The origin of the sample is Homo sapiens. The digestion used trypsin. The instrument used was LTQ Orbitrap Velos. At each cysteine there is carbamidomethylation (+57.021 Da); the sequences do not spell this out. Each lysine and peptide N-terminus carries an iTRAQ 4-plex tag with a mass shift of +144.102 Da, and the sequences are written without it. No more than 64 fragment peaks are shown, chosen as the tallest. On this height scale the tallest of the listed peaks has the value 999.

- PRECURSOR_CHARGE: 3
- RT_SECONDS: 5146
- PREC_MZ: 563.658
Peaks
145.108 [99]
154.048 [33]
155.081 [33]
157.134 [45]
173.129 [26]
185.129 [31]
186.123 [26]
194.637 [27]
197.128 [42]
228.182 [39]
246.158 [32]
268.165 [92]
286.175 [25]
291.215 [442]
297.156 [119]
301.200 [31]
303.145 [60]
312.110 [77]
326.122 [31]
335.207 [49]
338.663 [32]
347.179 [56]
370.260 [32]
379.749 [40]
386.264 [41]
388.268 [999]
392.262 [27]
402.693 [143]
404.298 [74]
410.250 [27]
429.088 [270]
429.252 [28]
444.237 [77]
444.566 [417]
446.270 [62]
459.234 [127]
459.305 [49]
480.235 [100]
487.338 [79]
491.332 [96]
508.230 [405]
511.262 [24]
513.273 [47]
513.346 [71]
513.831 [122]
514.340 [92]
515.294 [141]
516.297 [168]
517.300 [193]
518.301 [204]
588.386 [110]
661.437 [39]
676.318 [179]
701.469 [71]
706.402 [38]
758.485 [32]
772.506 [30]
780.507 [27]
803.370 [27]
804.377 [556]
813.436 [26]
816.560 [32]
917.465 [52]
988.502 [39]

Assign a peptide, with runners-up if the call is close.
S(+79.97)PVPAQIAITVPK (prob. 0.99)

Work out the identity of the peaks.
388.268 y2+, 804.377 b6+, 291.215 y1+, 508.230 b3+, 676.318 b5+, 297.156 PAQ internal, 588.386 y4+, 480.235 a3+, 268.165 VPA internal, 487.338 y3+, 312.110 b1+, 701.469 y5+, 917.465 b7+, 157.134 IA-CO internal, 197.128 PV internal, 988.502 b8+, 706.402 b6-H3PO4+, 370.260 y2-H2O+, 185.129 IA internal, 772.506 y6+, 410.250 b3-H3PO4+, 194.637 y2++, 186.123 y2-NH3++, 286.175 AIT internal

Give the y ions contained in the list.
y1, y2, y3, y4, y5 and y6.

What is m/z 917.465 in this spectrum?
The identity of the m/z 917.465 peak is b7+: the first 7 residues (SPVPAQI), charge 1+.